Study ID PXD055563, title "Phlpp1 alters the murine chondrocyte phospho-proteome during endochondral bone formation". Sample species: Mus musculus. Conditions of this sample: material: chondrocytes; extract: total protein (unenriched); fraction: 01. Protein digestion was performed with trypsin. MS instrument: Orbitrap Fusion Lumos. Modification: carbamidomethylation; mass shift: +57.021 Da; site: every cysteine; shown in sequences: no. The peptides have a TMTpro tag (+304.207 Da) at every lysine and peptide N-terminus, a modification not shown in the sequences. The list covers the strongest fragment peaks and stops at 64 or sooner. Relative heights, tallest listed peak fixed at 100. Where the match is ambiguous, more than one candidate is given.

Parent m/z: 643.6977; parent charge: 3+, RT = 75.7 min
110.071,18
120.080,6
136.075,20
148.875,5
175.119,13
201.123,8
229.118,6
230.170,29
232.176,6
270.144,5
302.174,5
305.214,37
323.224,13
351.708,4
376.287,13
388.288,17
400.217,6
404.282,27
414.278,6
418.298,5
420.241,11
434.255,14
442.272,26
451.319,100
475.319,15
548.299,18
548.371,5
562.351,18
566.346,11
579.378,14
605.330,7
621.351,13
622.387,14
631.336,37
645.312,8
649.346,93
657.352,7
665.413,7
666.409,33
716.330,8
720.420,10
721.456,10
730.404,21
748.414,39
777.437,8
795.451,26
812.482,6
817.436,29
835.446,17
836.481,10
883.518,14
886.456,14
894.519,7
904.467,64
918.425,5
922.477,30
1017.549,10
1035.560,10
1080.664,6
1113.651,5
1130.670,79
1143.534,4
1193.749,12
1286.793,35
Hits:
1) ENTVSSLVESQK	0.99
Modified residues: only the fixed ones | Molecular formula: C70[13C]14H143N17[15N]4O29 | Bonds covered: 11 of 11 | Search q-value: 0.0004 | From protein: Kinesin-like protein KIF11 (Kif11, Q6P9P6) | Organism: Mus musculus | Precursor neutral mass: 1928.071 Da
Ions assigned:
- 201.12: internal TV
- 229.12: internal VE
- 305.21: cleaved tag
- 434.26: b(1)
- 451.32: y(1)
- 548.30: b(2)
- 562.35: y(2)-NH3
- 579.38: y(2)
- 621.35: a(3)
- 631.34: b(3)-H2O
- 649.35: b(3)
- 666.41: y(3)
- 720.42: a(4)
- 730.40: b(4)-H2O
- 748.41: b(4)
- 777.44: y(4)-H2O
- 795.45: y(4)
- 817.44: b(5)-H2O
- 835.45: b(5)
- 894.52: y(5)
- 904.47: b(6)-H2O
- 922.48: b(6)
- 1017.55: b(7)-H2O
- 1035.56: b(7)